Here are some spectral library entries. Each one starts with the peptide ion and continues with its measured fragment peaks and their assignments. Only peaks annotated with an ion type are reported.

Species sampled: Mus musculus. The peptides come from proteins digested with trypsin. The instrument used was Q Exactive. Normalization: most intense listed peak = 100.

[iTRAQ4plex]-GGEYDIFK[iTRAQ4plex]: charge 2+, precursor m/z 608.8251
666.286:100.0 = b5
291.215:56.2 = y1
438.283:54.1 = y2
388.195:36.6 = b3
259.152:33.8 = b2
551.367:33.2 = y3
551.259:23.4 = b4
145.108:18.0 = cleaved tag
360.200:17.1 = a3
779.370:15.1 = b6
523.264:14.2 = a4
202.130:12.6 = b1
829.458:11.6 = y5
174.135:7.7 = a1
231.157:6.7 = a2
136.076:6.7 = imm. Y
1015.522:5.5 = y7
120.081:5.0 = imm. F
751.375:3.9 = a6
926.438:3.6 = b7
599.821:3.4 = p-H2O++
279.097:2.9 = YD internal
648.275:2.5 = b5-H2O
465.161:2.4 = GEYD internal
Conf.: very strong

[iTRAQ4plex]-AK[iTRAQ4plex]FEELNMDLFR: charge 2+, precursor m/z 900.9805
435.271:100.0 = y3
175.119:61.7 = y1
893.498:35.8 = b5
488.344:32.3 = b2
560.816:29.4 = b7++
683.850:28.8 = b9++
764.455:28.6 = b4
145.109:24.6 = cleaved tag
1313.619:22.3 = y10
305.160:22.1 = y2-NH3
908.466:22.1 = y7
607.417:20.3 = a3
1037.508:19.5 = y8
460.348:18.4 = a2
1166.551:18.4 = y9
1120.625:16.4 = b7
120.081:16.4 = imm. F
635.412:15.6 = b3
1366.691:15.0 = b9
158.092:14.4 = y1-NH3
503.794:13.6 = b6++
322.187:12.7 = y2
1006.584:12.2 = b6
188.151:11.8 = a1
795.381:10.3 = y6
865.503:10.0 = a5
216.146:9.0 = b1
361.117:8.7 = NMD internal
736.461:8.7 = a4
675.338:8.4 = b9-NH3++
778.355:8.1 = y6-NH3
681.339:7.7 = y5
Conf.: very strong

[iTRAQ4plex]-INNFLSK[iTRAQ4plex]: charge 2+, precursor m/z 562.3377
291.215:100.0 = y1
378.247:96.6 = y2
145.108:96.1 = cleaved tag
866.485:63.0 = y6
491.331:55.6 = y3
638.400:32.0 = y4
486.280:32.0 = b3
633.348:31.6 = b4
258.193:30.0 = b1
553.826:23.1 = p-NH3++
605.353:21.8 = a4
752.443:21.2 = y5
230.198:19.5 = a1
120.081:19.2 = imm. F
376.161:15.7 = NNF internal
229.093:15.2 = NN internal
849.459:14.2 = y6-NH3
372.236:14.2 = b2
Conf.: very strong